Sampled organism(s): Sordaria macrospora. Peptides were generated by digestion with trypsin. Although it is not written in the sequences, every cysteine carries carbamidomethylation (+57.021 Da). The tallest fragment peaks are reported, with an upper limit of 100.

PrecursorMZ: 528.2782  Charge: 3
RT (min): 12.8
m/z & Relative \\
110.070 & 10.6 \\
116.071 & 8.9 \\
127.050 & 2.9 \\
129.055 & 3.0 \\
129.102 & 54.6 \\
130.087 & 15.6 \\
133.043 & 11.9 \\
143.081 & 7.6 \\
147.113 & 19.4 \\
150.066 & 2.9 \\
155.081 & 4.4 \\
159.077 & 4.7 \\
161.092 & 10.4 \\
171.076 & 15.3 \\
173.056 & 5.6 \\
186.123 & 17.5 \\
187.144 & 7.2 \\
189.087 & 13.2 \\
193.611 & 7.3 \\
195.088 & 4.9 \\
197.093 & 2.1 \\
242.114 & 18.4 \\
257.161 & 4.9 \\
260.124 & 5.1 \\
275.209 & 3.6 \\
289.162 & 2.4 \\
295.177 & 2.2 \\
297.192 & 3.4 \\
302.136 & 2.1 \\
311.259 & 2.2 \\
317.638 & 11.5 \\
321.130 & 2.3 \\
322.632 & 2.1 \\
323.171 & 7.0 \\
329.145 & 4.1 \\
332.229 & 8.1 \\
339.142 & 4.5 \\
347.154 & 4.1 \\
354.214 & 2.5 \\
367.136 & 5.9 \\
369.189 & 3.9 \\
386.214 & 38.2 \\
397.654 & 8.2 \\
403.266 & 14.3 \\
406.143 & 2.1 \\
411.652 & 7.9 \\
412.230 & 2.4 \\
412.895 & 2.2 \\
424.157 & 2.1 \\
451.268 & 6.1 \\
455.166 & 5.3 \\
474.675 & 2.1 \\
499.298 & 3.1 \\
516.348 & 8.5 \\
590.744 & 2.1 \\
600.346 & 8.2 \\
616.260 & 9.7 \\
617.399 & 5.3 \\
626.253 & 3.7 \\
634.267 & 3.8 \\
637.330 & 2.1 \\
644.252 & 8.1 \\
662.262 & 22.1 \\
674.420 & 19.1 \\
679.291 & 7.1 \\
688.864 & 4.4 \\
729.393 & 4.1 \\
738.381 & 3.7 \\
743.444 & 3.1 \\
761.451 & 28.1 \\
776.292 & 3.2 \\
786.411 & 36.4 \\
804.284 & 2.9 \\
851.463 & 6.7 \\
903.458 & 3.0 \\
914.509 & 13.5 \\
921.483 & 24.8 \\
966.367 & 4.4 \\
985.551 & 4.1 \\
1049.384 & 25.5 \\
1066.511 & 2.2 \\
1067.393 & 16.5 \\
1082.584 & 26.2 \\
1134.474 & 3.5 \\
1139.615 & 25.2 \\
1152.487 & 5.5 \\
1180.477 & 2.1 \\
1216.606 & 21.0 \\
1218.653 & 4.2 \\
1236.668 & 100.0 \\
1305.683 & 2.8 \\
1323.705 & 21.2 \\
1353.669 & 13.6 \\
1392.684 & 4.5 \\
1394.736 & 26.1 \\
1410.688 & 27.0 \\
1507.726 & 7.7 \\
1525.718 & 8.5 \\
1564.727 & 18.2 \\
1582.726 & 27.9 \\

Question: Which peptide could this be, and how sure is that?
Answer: STASPGPAKGETIPGGR (0.99)

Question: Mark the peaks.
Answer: 1236.668 = y13, 386.214 = y4, 786.411 = y8, 1394.736 = y15, 1139.615 = y12, 1323.705 = y14, 242.114 = b3-H2O, 171.076 = b2-H2O, 914.509 = y9, 189.087 = b2, 161.092 = a2, 600.346 = y6, 193.611 = y4²⁺, 323.171 = internal-PGPA, 451.268 = internal-PGPAK, 260.124 = b3, 257.161 = internal-AKG, 688.864 = y15-H2O²⁺, 1218.653 = y13-H2O, 329.145 = b4-H2O, 729.393 = y7, 985.551 = y10, 347.154 = b4, 369.189 = y4-NH3, 297.192 = internal-PAK, 499.298 = y5, 1305.683 = y14-H2O, 354.214 = internal-GPAK, 289.162 = y3, 1066.511 = b12-H2O

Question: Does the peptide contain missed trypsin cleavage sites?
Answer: 1 (after K9).

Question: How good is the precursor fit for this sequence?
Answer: The calculated m/z comes out at 528.2776, for an error of +1.1 ppm.

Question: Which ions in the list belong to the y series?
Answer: y3, y4, y5, y6, y7, y8, y9, y10, y12, y13, y14 and y15.

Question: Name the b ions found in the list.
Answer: b2, b3 and b4.